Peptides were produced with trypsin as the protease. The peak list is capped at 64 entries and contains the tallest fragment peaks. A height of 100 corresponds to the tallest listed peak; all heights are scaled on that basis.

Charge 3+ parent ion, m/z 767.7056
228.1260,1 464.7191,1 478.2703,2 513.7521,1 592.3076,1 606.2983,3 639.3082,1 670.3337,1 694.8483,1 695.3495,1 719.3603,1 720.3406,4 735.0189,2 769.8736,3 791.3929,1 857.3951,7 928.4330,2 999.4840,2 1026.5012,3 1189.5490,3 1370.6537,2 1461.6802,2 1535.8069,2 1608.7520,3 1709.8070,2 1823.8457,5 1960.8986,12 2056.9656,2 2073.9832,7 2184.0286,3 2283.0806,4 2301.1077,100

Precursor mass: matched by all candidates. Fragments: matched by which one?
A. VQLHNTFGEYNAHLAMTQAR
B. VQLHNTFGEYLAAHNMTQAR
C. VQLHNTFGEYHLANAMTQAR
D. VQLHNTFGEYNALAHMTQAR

VQLHNTFGEYLAAHNMTQAR, candidate B. Matched b and y ions per candidate: 11 for A, 17 for B, 12 for C and 11 for D.

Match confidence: high
Assignments: y(8)++ (464.7191); b(4) (478.2703); b(9)++ (513.7521); y(5) (606.2983); y(6) (720.3406); b(14)++ (791.3929); y(7) (857.3951); y(8) (928.4330); y(9) (999.4840); b(9) (1026.5012); b(10) (1189.5490); y(13) (1461.6802); y(14) (1608.7520); y(15) (1709.8070); y(16) (1823.8457); y(17) (1960.8986); y(18)-NH3 (2056.9656); y(18) (2073.9832); y(19)-H2O (2184.0286); precursor (2301.1077)